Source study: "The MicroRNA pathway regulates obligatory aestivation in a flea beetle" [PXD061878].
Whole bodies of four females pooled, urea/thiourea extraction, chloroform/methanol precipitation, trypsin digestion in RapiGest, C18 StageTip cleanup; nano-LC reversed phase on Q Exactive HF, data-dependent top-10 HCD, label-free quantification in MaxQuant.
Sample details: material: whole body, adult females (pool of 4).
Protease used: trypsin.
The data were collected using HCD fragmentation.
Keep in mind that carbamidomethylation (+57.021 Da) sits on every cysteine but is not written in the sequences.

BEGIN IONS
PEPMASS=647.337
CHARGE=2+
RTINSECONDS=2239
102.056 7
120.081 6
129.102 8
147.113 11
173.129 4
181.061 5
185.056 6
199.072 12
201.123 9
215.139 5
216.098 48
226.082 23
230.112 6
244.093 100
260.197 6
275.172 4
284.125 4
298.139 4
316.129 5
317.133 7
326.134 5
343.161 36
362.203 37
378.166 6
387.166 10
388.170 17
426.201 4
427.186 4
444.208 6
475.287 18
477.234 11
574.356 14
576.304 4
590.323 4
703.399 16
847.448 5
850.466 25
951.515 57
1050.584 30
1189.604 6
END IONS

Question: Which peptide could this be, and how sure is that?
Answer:
#1 NEVTFEVISQK: confident

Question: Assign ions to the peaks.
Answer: 244.093 = b2, 951.515 = y8, 216.098 = a2, 362.203 = y3, 343.161 = b3, 1050.584 = y9, 850.466 = y7, 226.082 = b2-18, 475.287 = y4, 703.399 = y6, 574.356 = y5, 477.234 = internal-EVTF, 147.113 = y1, 201.123 = internal-VT, 129.102 = y1-18, 102.056 = imm. E, 378.166 = internal-TFE, 120.081 = imm. F, 444.208 = b4, 326.134 = b3-17, 426.201 = b4-18, 173.129 = internal-VT-28, 427.186 = b4-17, 275.172 = y2

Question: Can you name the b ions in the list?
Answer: b2, b3 and b4.

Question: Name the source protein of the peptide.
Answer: Saccharopine dehydrogenase NADP binding domain-containing protein (PSYICH_LOCUS12956, A0A9P0D3T0), residues 421 to 431.